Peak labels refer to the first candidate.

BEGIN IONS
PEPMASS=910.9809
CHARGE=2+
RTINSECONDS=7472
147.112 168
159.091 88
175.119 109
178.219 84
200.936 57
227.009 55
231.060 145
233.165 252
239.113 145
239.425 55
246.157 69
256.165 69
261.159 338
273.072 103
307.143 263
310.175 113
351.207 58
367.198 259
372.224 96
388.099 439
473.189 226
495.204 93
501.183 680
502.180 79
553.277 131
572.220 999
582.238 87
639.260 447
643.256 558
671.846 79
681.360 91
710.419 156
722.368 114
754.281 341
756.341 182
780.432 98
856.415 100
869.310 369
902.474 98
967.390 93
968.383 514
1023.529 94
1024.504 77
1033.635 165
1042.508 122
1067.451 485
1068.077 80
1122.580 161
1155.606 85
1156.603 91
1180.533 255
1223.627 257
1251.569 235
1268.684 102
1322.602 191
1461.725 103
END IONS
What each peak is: 147.112 -> y1 +K, 310.175 -> y2 +Y, 367.198 -> y3 +G, 553.277 -> y4 +W, 1122.580 -> y9, 1223.627 -> y10 +T, 1461.725 -> y12 +TH, 261.159 -> b2 +LF, 1042.508 -> b9, 1155.606 -> b10 +L, 1268.684 -> b11 +L, 671.846 -> y11-H2O++, 722.368 -> y12-H2O++, 780.432 -> b7-H2O, 1024.504 -> b9-H2O, 233.165 -> a2, 902.474 -> prec-NH3++, 159.091 -> W immonium, 1156.603 -> b10 isotope
Match: LFVTHTVDELLWGYK (high, 99%)
Formula: C88H129N19O23; Intensity explained: 25%; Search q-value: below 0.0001; Neutral mass: 1819.947 Da

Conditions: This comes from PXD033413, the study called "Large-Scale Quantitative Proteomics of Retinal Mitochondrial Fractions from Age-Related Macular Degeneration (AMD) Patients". organism=Homo sapiens. Sample conditions: material: retinal pigment epithelium, organelle-enriched fraction; clinical group: early AMD (Minnesota Grading System stage 2). Enzymatic digestion was performed using trypsin. MS/MS acquired on Orbitrap Fusion Lumos.